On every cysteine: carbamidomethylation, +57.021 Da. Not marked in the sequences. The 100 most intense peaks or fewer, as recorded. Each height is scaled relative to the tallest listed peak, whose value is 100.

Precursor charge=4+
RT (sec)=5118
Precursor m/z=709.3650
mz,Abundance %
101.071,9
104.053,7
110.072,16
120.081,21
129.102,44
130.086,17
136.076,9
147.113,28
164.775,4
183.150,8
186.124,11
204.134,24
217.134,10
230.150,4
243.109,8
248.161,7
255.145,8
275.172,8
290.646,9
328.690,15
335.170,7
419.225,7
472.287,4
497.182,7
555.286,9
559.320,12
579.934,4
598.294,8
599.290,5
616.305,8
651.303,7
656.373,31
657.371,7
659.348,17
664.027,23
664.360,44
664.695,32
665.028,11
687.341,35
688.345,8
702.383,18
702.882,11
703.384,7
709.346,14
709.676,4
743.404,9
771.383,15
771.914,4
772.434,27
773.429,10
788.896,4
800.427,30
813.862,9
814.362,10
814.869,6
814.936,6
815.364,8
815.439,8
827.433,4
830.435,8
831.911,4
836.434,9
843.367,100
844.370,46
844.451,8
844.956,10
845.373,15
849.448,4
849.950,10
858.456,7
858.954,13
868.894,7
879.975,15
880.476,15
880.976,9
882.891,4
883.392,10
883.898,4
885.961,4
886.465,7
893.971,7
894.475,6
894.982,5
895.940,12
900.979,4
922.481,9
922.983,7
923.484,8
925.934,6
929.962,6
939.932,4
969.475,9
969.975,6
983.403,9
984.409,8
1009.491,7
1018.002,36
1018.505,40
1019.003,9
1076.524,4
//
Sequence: RSPTSSAIPFQSPRNSGSFSSPSISPR (confidence 0.90)
Formula: C121H192N38O41 | Theoretical neutral mass: 2833.4107 Da | Precursor mass error: +7.1 ppm | Backbone bonds with an ion: 11 of 26 | Source protein: Microtubule-associated tumor suppressor 1 homolog (Mtus1, Q5HZI1) | Residues: 1184-1210 | Residues the ladder does not order: R1-S6, S12-F19, I24-R27
Interpreted peaks:
1018.505: y19 2+ M+1
1018.002: y19 2+
687.341: b7
656.373: y6
800.427: b8
772.434: a8
120.081: F immonium
659.348: a7
328.690: y6 2+
559.320: y5
895.940: y17 2+
1019.003: y19 2+ M+2
743.404: y7
101.071: Q immonium
969.475: y18 2+
616.305: b6
830.435: y8
255.145: y2-NH3
688.345: b7 M+1
598.294: b6-H2O
657.371: y6 M+1
335.170: b7-H2O 2+
1009.491: y19-NH3 2+
969.975: y18 2+ M+1
599.290: int(PRNSGS)
831.911: y16 2+
472.287: y4

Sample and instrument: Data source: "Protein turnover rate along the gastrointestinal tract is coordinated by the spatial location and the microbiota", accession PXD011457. Species sampled: Mus musculus. The sample: fraction: SAX fraction pH 11. The sample was digested using trypsin. The fragments were produced by HCD.